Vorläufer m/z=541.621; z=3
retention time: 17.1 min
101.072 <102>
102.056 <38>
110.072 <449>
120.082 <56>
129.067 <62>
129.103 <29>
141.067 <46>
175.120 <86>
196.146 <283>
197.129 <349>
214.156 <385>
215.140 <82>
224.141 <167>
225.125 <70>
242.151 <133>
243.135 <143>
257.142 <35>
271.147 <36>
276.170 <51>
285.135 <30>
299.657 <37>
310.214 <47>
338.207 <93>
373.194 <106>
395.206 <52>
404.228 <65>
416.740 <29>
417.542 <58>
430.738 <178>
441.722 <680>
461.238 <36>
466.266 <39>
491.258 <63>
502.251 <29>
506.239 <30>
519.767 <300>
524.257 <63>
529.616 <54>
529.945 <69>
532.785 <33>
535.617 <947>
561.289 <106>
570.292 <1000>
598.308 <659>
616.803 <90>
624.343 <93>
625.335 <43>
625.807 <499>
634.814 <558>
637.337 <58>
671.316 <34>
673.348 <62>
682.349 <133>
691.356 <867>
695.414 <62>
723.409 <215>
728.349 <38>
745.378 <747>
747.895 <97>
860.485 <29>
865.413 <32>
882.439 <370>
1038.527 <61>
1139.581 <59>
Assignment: QLLETGVHFGHQTR
Conf.: confident
Cleavages seen: 13 of 13 | Protein match: Small ribosomal subunit protein uS2 (rpsB, A0A4P6HGZ6) | Position in protein: 8-21 | Order not fixed by the main ion series: none
Peak identities: 101.072 = a1; 102.056 = imm(E); 110.072 = imm(H); 120.082 = imm(F); 175.120 = y1; 214.156 = a2; 215.140 = int(LE-CO); 224.141 = b2-H2O; 225.125 = b2-NH3; 242.151 = b2; 243.135 = int(LE); 257.142 = int(HF-CO); 271.147 = y4^2; 276.170 = y2; 285.135 = int(HF); 299.657 = y5^2; 338.207 = b3-NH3; 373.194 = y6^2; 395.206 = int(TGVH); 404.228 = y3; 430.738 = b8-H2O^2; 441.722 = y7^2; 461.238 = y12^3; 466.266 = b4-H2O; 491.258 = y8^2; 519.767 = y9^2; 524.257 = y4-NH3; 532.785 = b10-H2O^2; 535.617 = precursor-H2O^3; 561.289 = y10-H2O^2; 570.292 = y10^2; 598.308 = y5; 624.343 = b6-H2O; 625.807 = y11-H2O^2; 634.814 = y11^2; 682.349 = y12-H2O^2; 691.356 = y12^2; 723.409 = b7-H2O; 728.349 = y6-NH3; 745.378 = y6; 747.895 = y13^2; 865.413 = y7-NH3; 882.439 = y7; 1038.527 = y9; 1139.581 = y10

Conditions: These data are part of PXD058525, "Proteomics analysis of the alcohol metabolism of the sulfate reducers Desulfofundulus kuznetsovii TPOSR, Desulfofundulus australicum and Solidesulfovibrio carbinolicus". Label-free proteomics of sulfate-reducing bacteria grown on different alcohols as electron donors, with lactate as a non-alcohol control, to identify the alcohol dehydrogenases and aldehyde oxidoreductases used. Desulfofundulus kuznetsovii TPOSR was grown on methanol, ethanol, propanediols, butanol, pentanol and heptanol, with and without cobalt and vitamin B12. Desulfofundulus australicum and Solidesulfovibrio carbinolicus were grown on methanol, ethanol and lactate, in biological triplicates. Sample conditions: material: cells; genotype: wild type; treatment: electron donor: ethanol; dose: 20 mM; medium: sulfate basal medium with cobalt and vitamin B12; time: mid-exponential phase. Digest: trypsin. Data were collected with HCD fragmentation on Orbitrap Exploris 480.